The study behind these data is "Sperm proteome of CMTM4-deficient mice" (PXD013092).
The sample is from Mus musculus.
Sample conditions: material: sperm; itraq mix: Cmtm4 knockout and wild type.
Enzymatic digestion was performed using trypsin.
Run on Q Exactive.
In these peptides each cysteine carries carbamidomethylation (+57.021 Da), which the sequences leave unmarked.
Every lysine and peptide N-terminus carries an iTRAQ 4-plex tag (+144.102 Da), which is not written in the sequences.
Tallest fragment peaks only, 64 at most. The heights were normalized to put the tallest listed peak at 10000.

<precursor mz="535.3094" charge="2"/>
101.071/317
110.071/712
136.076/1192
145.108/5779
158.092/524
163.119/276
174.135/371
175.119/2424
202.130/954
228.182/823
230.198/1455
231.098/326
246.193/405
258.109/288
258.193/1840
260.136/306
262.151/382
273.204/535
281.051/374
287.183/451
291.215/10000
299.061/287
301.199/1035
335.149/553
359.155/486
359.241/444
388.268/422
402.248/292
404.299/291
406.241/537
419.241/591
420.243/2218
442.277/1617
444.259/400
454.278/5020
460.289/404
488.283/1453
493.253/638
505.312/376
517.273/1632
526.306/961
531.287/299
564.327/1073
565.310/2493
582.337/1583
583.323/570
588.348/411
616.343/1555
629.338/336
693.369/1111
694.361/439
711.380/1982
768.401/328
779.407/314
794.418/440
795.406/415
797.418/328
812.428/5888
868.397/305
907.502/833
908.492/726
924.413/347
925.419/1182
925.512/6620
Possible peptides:
1) GVYESVK (prob. 75%)
2) something else (prob. 25%)
Peak assignments:
136.076  immonium Y
145.108  intact tag
174.135  a1
202.130  b1
273.204  a2
291.215  y1
301.199  b2
460.289  y3-NH3
526.306  precursor-H2O++
588.348  y4-H2O
779.407  b6